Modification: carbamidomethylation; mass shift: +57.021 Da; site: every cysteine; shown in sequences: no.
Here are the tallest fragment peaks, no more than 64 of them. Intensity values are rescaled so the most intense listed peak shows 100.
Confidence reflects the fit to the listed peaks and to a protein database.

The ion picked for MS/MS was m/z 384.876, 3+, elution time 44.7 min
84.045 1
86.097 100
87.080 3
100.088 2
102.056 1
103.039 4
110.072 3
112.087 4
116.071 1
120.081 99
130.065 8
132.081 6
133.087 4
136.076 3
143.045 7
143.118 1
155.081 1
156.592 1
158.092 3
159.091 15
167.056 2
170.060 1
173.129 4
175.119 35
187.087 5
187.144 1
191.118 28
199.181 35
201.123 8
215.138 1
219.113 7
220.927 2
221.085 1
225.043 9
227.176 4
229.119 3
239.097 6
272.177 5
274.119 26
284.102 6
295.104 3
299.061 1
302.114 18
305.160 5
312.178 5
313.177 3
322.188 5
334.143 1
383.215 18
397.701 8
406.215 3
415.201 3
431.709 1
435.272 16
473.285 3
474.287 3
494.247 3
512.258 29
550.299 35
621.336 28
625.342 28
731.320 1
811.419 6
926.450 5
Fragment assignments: 175.119 y1 +R; 312.178 y2 +H; 156.592 y2 2+; 383.215 y3 +A; 512.258 y4 +E; 625.342 y5 +L; 313.177 y5 2+; 811.419 y6 +W; 406.215 y6 2+; 926.450 y7 +D; 227.176 b2 +LI; 158.092 y1-NH3; 494.247 y4-H2O; 397.701 y6-NH3 2+; 199.181 a2; 201.123 int ID-CO; 229.119 int ID; 274.119 int DW-CO; 302.114 int DW; 415.201 int IDW; 84.045 immonium E-H2O; 86.097 immonium L/I; 102.056 immonium E; 110.072 immonium H; 112.087 immonium R-NH3; 159.091 immonium W
Best candidate: LIDWLEAHR
How sure: firm
Mods: none | Molecular formula: C53H81N15O14 | Monoisotopic mass: 1151.6087 Da | Matched intensity: 53% | Backbone bonds with an ion: 7 of 8 | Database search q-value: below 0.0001 | From protein: Uncharacterized protein (FRAAL0733, Q0RSQ4) | Protein positions: 136-144 | Stretches of unproven order: none

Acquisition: Source species: Frankia alni ACN14a. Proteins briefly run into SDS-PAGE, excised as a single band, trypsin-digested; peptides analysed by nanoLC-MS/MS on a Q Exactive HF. Conditions of this sample: strain: ACN14a. Protein cleavage by trypsin.